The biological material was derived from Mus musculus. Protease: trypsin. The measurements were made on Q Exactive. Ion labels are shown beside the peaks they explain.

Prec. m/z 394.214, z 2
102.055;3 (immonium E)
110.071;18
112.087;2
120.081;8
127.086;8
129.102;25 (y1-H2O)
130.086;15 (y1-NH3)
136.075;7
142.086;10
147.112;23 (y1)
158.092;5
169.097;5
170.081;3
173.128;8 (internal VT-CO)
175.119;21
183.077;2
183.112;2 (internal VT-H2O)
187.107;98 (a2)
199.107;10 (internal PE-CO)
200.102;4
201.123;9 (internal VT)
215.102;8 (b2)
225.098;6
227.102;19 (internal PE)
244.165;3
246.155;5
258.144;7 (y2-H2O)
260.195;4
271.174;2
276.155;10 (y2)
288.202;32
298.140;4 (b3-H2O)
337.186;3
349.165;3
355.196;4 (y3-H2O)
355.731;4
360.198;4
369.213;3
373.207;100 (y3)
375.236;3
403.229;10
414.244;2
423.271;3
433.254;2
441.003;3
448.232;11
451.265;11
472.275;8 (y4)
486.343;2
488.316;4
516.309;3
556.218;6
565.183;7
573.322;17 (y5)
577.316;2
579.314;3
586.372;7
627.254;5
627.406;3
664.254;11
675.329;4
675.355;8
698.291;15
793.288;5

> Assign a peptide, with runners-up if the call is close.
DVTVPEK
Confidence: confident

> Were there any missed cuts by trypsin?
There are none.

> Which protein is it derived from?
Titin (Ttn, A2ASS6), residues 13283 to 13289.

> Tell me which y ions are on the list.
y1, y2, y3, y4 and y5.